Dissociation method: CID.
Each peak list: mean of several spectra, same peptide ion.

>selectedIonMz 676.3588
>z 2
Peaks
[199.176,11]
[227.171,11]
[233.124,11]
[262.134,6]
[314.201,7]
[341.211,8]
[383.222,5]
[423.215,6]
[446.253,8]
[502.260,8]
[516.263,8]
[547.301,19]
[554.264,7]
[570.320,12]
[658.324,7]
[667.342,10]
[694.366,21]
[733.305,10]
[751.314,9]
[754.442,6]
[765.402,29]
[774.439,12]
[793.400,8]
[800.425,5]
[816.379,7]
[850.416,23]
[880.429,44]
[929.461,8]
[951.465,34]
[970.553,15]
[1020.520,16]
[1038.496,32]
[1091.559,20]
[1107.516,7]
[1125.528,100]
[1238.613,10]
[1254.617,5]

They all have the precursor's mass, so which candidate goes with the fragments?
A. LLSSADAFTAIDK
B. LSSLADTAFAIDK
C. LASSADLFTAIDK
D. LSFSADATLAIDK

(A)
b and y ion matches: 13 for A, 7 for B, 6 for C and 4 for D.

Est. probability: 99%
Peak assignments:
199.176  a2
227.171  b2
262.134  y2
314.201  b3
383.222  b4-H2O
446.253  y4
547.301  y5
554.264  y11-H2O 2+
658.324  b7
667.342  precursor-H2O 2+
694.366  y6
765.402  y7
880.429  y8
951.465  y9
1038.496  y10
1107.516  y11-H2O
1125.528  y11
1238.613  y12